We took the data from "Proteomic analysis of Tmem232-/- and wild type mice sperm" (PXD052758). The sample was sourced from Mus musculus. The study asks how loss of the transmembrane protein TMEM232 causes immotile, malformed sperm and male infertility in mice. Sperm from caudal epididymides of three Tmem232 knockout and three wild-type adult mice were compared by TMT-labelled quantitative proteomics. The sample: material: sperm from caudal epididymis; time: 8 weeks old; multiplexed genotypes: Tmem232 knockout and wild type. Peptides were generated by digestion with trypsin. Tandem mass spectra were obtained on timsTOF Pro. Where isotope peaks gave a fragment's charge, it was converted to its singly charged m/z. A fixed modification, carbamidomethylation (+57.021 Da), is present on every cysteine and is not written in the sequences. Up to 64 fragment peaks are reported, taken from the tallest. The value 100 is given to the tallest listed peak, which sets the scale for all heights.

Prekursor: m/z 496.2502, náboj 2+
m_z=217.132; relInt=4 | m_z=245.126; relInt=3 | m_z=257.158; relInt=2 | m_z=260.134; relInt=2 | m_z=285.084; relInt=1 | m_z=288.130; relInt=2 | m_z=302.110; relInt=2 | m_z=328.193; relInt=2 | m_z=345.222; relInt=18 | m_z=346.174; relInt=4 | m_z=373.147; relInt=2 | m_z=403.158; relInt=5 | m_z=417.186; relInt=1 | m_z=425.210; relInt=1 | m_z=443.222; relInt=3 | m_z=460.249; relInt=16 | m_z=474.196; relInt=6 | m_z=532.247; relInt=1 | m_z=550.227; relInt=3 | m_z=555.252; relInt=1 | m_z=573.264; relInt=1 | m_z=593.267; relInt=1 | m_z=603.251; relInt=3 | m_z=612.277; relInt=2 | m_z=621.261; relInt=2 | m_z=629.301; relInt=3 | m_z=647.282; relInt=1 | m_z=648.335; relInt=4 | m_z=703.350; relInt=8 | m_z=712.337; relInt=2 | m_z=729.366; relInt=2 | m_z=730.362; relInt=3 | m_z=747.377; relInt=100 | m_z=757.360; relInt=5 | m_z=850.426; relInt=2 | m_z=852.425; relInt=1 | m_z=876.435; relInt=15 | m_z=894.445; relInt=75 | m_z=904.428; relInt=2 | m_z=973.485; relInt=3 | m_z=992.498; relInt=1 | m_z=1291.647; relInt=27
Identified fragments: y3 +AVR 345.222; y4 +D 460.249; y6 +TW 747.377; y7 +F 894.445; b2 +PF 245.126; b3 +T 346.174; b4 +W 532.247; b5 +D 647.282; y2-NH3 257.158; y3-NH3 328.193; y4-NH3 443.222; y5-NH3 629.301; y6-H2O 729.366; y6-NH3 730.362; y7-H2O 876.435; a2 217.132; WD internal 302.110; WDA internal 373.147; TWD internal 403.158; TWDA internal 474.196; FTWD internal 550.227
Interpretation: PFTWDAVR
Conf.: almost certain, 99%
Chemical formula: C47H66N12O12; Calculated monoisotopic mass: 990.4923 Da; Precursor error: -6.5 ppm; Intensity explained: 79%; Backbone bonds with an ion: 5 of 7; Source protein: Maltose/maltodextrin-binding periplasmic protein (malE, P0AEX9); Protein positions: 117-124; Protein's organism: Escherichia coli; Order not fixed by the main ion series: A6-R8